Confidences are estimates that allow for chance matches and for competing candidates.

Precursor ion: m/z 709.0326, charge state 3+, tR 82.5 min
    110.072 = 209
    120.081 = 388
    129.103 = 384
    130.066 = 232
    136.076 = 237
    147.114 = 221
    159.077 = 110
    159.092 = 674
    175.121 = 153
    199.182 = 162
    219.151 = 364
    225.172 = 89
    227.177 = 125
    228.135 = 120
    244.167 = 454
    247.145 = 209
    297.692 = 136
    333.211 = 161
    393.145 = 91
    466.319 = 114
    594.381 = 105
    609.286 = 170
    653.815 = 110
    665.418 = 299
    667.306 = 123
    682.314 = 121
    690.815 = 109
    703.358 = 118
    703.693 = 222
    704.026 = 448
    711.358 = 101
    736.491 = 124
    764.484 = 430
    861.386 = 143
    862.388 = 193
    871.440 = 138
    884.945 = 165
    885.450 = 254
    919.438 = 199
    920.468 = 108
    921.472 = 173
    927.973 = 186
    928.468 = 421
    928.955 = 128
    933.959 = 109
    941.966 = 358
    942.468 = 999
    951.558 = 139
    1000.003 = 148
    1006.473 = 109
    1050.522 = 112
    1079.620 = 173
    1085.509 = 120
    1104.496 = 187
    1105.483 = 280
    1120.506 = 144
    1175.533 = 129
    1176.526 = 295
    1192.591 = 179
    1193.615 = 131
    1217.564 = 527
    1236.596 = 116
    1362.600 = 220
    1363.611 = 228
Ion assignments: y1 147.114 | y2 244.167 | y6 667.306 | y8 861.386 | y10 1104.496 | y11 1175.533 | b4 466.319 | b5 594.381 | b5²⁺ 297.692 | b6 665.418 | b6²⁺ 333.211 | b7 764.484 | y1-H2O 129.103 | y17-H2O²⁺ 919.438 | b3-H2O²⁺ 175.121 | a7 736.491 | parent-NH3³⁺ 703.358 | immonium H 110.072 | immonium W 159.092 | parent-NH3³⁺ iso1 703.693 | parent-NH3³⁺ iso2 704.026
Best candidate: RIPVQAVWAGWGHASENPK + a sodium ion in place of a proton (+21.982 Da) (site open) 90%
Observed mass: 2124.076 Da

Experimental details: The sample originates from Homo sapiens. The sample: material: RNA pull-down eluate; treatment: bait: biotinylated sense HILPS RNA. Enzymatic digestion was performed using trypsin. The mass spectrometer used was Q Exactive, with HCD as the fragmentation method.